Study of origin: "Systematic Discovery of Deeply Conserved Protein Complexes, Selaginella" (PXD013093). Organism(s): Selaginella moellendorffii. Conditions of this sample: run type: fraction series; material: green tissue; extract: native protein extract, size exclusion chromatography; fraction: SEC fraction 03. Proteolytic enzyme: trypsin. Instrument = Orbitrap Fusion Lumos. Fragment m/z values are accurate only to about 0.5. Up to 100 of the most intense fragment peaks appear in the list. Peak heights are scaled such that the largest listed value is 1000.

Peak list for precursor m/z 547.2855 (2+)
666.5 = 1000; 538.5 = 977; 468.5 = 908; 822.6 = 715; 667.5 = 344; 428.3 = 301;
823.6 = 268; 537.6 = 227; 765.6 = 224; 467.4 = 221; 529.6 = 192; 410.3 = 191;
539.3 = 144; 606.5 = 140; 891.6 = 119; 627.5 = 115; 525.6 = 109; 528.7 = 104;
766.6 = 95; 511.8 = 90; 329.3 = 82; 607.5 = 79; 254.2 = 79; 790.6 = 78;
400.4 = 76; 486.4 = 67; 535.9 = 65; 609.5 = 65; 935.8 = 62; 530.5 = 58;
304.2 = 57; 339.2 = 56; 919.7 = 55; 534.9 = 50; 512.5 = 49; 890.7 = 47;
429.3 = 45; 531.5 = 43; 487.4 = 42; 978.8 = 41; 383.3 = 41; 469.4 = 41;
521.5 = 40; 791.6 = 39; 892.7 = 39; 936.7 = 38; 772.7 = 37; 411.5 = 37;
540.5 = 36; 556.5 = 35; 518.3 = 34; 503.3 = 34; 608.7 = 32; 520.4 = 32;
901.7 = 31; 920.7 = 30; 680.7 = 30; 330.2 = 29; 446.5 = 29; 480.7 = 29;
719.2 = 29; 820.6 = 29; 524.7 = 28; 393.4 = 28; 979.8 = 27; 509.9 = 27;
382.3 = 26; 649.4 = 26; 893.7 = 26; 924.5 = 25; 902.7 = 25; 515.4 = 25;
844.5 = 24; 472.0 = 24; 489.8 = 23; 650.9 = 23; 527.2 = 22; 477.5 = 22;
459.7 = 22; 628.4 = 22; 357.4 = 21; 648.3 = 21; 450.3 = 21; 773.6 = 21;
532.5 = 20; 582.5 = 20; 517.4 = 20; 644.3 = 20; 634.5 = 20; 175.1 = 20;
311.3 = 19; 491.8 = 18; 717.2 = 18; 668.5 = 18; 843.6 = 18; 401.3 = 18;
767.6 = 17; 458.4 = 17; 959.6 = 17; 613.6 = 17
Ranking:
- ASLGVQAYER [firm, 99%]
Chemical formula: C47H76N14O16 | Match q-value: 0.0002 | Measured neutral mass: 1092.556 Da | Residues the ladder does not order: E9-R10
Fragment annotation:
y2+	304.2
y3+	467.4
y5+	666.5
y6+	765.6
y7+	822.6
y8++	468.5
y9++	511.8
b4+	329.3
b5+	428.3
b6+	556.5
b7+	627.5
b8+	790.6
y3-NH3+	450.3
y4-H2O+	520.4
y5-NH3+	649.4
b3-H2O+	254.2
b4-H2O+	311.3
b5-H2O+	410.3
b7-H2O+	609.5
a9+	891.6
prec-H2O++	538.5
b5-H2O+ iso1	411.5
b5+ iso1	429.3
b7+ iso1	628.4
y5+ iso1	667.5
y6+ iso1	766.6
b8+ iso1	791.6
y7+ iso1	823.6